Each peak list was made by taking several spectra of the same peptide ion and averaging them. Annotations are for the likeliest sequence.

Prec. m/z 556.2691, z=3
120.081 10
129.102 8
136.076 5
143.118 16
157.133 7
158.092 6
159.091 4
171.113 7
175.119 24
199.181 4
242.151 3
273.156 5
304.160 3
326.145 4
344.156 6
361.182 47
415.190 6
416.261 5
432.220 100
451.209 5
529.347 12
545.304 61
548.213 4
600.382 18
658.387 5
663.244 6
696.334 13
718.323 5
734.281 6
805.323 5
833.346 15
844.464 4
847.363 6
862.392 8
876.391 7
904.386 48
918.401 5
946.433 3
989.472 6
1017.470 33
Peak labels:
175.119,y1 +R
304.160,y2 +E
361.182,y3 +G
432.220,y4 +A
545.304,y5 +L
273.156,y5²⁺
658.387,y6 +L
171.113,b2 +AV
242.151,b3 +A
158.092,y1-NH3
344.156,y3-NH3
415.190,y4-NH3
143.118,a2
120.081,imm(F)
Sequences that fit:
1) AVAFM[+57.0215]MDDALLAGER - 45%
2) AVAFMM[+57.0215]DDALLAGER - 45%
Same sequence; the site is what is uncertain.
Protein match: Glutamate/aspartate import solute-binding protein (gltI, P37902)
Residues: 199-213
Species: Escherichia coli

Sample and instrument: The sample was obtained from Escherichia coli. The method of fragmentation was HCD.